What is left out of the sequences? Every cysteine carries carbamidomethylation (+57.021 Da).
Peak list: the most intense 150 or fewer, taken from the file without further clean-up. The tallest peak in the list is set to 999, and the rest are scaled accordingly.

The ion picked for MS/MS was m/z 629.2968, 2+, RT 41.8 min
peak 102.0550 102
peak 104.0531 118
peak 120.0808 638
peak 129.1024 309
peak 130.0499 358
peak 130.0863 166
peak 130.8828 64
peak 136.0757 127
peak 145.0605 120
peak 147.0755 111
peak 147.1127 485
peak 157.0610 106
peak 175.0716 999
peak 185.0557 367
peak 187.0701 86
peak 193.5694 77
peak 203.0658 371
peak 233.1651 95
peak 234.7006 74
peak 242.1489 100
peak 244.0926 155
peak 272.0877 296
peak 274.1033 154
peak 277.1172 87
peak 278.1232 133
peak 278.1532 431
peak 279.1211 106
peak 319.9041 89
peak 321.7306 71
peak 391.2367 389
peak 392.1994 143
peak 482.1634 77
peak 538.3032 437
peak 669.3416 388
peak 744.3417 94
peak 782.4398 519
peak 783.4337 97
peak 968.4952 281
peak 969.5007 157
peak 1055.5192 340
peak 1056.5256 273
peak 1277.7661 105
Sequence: DSSGELMFLMK
Probability correct: 99%
PTMs: none; Calculated monoisotopic mass: 1256.5781 Da; Backbone bonds with an ion: 8 of 10; Order not shown by the fragments: D1-S2, G4-E5
Interpreted peaks: 102.06 Imm-E, 104.05 Imm-M, 120.08 Imm-F, 129.10 y1-H2O, 130.09 y1-NH3, 145.06 int(SG), 147.11 y1, 175.07 a2, 185.06 b2-H2O, 187.07 int(GE), 203.07 b2, 272.09 b3-H2O, 274.10 int(SGE), 278.15 y2, 391.24 y3, 392.20 int(LMF), 538.30 y4, 669.34 y5, 782.44 y6, 968.50 y8, 969.50 y8+i, 1055.52 y9, 1056.53 y9+i

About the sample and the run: Taxon: Homo sapiens. Sample details: run type: fraction series; strain: Hep3B; material: cells; health: hepatocellular carcinoma; method: Q Exactive, data-dependent LC-MS/MS; fraction: fraction 7. The peptide ions were fragmented by HCD.